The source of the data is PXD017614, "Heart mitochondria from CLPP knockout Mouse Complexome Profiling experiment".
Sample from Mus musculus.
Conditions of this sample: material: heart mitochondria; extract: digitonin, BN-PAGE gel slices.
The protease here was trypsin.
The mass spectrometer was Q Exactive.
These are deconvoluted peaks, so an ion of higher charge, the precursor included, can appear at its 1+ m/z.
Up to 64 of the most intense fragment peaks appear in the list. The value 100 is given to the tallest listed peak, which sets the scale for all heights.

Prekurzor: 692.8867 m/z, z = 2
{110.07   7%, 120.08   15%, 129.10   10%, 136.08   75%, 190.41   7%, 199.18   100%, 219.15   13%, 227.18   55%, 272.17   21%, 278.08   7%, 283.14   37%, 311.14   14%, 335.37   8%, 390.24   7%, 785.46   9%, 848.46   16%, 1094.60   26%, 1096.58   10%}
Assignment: IIYFVTM(ox)TKPR [strong]
Mods: oxidation on M7
Intensity explained: 86%
Bonds covered: 4 of 10
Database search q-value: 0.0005
Neutral mass: 1383.759 Da
Order not shown by the fragments: V5-K9, P10-R11
Peak assignments:
{110.07   7% ?, 120.08   15% immonium F, 129.10   10% ?, 136.08   75% immonium Y, 190.41   7% ?, 199.18   100% a2, 219.15   13% ?, 227.18   55% b2, 272.17   21% y2, 278.08   7% ?, 283.14   37% int. YF-CO, 311.14   14% int. YF, 335.37   8% ?, 390.24   7% b3, 785.46   9% ?, 848.46   16% y7, 1094.60   26% y9-CH4SO, 1096.58   10% b9-NH3}